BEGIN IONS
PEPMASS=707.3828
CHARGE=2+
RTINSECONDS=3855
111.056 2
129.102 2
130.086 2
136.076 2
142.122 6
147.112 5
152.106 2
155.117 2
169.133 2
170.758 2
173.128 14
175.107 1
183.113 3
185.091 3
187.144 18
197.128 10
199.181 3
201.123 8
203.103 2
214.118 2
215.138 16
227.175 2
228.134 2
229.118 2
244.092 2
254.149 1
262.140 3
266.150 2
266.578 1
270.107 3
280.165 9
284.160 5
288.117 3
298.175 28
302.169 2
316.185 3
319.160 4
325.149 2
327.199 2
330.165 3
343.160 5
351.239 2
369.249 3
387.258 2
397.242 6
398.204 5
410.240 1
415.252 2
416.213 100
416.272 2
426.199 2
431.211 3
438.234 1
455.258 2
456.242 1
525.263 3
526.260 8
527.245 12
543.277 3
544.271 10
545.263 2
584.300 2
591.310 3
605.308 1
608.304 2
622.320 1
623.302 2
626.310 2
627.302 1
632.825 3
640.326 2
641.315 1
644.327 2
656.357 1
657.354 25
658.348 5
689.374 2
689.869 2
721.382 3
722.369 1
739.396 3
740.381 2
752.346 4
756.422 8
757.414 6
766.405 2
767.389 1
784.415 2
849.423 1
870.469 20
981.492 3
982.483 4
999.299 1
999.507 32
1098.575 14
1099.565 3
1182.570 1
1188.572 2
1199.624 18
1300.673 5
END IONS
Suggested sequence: ITTVENVLQPGDK [99%]
PTMs: none
Monoisotopic mass: 1412.7511 Da
Error: -0.0 ppm
Explained intensity: 81%
Bonds covered: 12 of 12
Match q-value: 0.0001
Neutral mass: 1412.751 Da
Peaks accounted for: 147.112 y1, 262.140 y2, 319.160 y3, 416.213 y4, 544.271 y5, 657.354 y6, 756.422 y7, 870.469 y8, 999.507 y9, 1098.575 y10, 1199.624 y11, 1300.673 y12, 215.138 b2, 316.185 b3, 415.252 b4, 757.414 b7, 129.102 y1-H2O, 130.086 y1-NH3, 398.204 y4-H2O, 526.260 y5-H2O, 527.245 y5-NH3, 981.492 y9-H2O, 982.483 y9-NH3, 591.310 y11-H2O++, 197.128 b2-H2O, 298.175 b3-H2O, 397.242 b4-H2O, 640.326 b6-H2O, 641.315 b6-NH3, 739.396 b7-H2O, 740.381 b7-NH3, 187.144 a2, 387.258 a4, 173.128 internal TV-CO, 175.107 internal TT-CO, 183.113 internal TV-H2O, 185.091 internal TT-H2O, 201.123 internal TV, 203.103 internal TT, 214.118 internal NV, 229.118 internal VE, 244.092 internal EN, 270.107 internal PGD, 284.160 internal TTV-H2O, 302.169 internal TTV, 325.149 internal VEN-H2O, 327.199 internal NVL, 330.165 internal TVE, 343.160 internal VEN, 431.211 internal TTVE, 455.258 internal NVLQ, 456.242 internal ENVL

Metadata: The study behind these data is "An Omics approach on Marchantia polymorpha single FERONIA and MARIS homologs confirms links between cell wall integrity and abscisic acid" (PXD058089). Sample species: Marchantia polymorpha. Enzyme used for proteolysis: trypsin. Instrument: Q Exactive Plus, HCD.